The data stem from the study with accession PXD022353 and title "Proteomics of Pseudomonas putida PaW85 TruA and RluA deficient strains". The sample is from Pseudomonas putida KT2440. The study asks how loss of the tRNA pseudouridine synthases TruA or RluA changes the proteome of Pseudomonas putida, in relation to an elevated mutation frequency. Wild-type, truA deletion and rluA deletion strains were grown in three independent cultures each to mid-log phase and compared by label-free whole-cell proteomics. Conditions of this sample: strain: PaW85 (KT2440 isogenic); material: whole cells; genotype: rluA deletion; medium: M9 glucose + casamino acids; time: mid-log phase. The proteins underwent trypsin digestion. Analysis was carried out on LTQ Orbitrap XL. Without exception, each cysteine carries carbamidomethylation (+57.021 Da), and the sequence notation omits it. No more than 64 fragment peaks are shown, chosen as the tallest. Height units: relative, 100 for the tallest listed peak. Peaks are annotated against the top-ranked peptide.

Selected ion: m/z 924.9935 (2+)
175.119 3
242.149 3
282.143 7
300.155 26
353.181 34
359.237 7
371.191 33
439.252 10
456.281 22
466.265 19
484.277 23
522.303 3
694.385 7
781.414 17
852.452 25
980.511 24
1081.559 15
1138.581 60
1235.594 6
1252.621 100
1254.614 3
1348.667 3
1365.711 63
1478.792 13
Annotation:
ion	m/z
y1	175.12
y3	359.24
y4	522.30
y6	694.39
y7	781.41
y8	852.45
y9	980.51
y10	1081.56
y11	1138.58
y12	1252.62
y13	1365.71
y14	1478.79
b3	300.16
b4	371.19
b5	484.28
y12-NH3	1235.59
y13-NH3	1348.67
b3-H2O	282.14
b4-H2O	353.18
b5-H2O	466.27
a5	456.28
internal GLA	242.15
Top hit: EGLALLNGTQASTAYALR
Est. probability: 0.99
Molecular formula: C80H133N23O27
Bond coverage: 13 of 17
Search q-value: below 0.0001
Protein match: Histidine ammonia-lyase (hutH, Q88CZ7)
Precursor neutral mass: 1847.972 Da
Residues the ladder does not order: E1-L3, T13-A14, A16-L17